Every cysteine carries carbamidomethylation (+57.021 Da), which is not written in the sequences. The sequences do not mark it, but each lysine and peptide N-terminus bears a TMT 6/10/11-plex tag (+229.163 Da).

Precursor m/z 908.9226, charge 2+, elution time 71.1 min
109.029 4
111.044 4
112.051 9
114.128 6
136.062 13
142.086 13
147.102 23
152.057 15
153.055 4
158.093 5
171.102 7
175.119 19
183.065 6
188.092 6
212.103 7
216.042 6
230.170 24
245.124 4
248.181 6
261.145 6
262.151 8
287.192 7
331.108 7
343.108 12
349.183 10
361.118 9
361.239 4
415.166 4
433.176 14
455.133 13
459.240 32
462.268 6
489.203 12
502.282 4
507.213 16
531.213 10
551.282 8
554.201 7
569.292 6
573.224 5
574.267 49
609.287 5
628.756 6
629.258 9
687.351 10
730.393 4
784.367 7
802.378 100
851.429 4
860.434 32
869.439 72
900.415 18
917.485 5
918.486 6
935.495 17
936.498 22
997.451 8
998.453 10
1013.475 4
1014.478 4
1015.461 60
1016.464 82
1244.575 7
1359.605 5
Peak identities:
175.119 → y1 +R
262.151 → y2 +S
349.183 → y3 +S
462.268 → y4 +L
1015.461 → y8
287.192 → b1 +G
459.240 → b3 +GD
574.267 → b4 +D
687.351 → b5 +L
802.378 → b6 +D
1013.475 → b8 +PN
158.093 → y1-NH3
245.124 → y2-NH3
997.451 → y8-H2O
784.367 → b6-H2O
455.133 → internal-PNY[+79.9663]
554.201 → internal-PNY[+79.9663]V
216.042 → Y(ph) immonium
230.170 → whole tag
1014.478 → b8 iso1
Best candidate: GGDDLDPNY[+79.9663]VLSSR
Match confidence: high
Also possible: none in contention
Molecular formula: C71[13C]4H119N19[15N]O30P
Error: +3.5 ppm
Backbone bonds with an ion: 10 of 13
Measured neutral mass: 1815.831 Da

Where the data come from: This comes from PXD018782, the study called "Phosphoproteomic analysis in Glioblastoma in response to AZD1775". Sampled organism(s): Homo sapiens. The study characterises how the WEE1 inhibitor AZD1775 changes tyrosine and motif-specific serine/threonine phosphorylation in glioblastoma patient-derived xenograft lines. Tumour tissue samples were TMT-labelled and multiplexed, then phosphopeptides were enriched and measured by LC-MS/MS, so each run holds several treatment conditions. Sample details: strain: patient-derived xenograft line GBM22; material: glioblastoma xenograft tumour tissue; health: glioblastoma; method: TMT10plex labelling. The peptides result from digestion with trypsin. Peptides were fragmented with HCD.